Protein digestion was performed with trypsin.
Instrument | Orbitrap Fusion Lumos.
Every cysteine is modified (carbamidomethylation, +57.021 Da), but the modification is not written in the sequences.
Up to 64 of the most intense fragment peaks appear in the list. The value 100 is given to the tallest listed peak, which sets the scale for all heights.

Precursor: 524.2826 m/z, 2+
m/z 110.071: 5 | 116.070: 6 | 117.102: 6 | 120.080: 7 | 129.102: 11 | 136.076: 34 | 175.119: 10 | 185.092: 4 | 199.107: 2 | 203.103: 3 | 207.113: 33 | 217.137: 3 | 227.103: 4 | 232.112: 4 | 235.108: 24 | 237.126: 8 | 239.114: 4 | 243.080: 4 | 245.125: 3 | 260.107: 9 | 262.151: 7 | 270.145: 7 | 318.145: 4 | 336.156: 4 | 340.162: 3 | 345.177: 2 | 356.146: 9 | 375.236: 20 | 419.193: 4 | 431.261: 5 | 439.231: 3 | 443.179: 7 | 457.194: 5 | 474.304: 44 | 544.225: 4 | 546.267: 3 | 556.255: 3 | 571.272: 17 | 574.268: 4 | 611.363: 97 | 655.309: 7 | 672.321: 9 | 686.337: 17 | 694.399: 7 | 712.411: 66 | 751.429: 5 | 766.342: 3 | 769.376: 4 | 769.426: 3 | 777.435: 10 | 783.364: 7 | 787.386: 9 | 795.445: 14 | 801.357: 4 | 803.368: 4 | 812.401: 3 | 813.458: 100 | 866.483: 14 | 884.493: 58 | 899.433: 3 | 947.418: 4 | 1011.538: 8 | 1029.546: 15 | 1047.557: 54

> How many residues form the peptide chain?
The peptide is 9 residues long.

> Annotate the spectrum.
imm(H) 110.071 | imm(Y) 136.076 | y1 175.119 | internal TT-18 185.092 | internal TT 203.103 | a2 207.113 | b2 235.108 | internal TH 239.114 | y2-17 245.125 | y2 262.151 | b3-18 318.145 | b3 336.156 | internal TTH 340.162 | y3 375.236 | b4-18 419.193 | internal TTHV 439.231 | y4 474.304 | a5 546.267 | b5-18 556.255 | b5 574.268 | y5 611.363 | y6-18 694.399 | y6 712.411 | y7-18 795.445 | y7 813.458 | y8-18 866.483 | y8 884.493 | prec 1047.557

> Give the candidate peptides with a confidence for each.
YATTHVISR
Probability correct: 99%

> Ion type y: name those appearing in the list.
y1, y2, y3, y4, y5, y6, y7 and y8.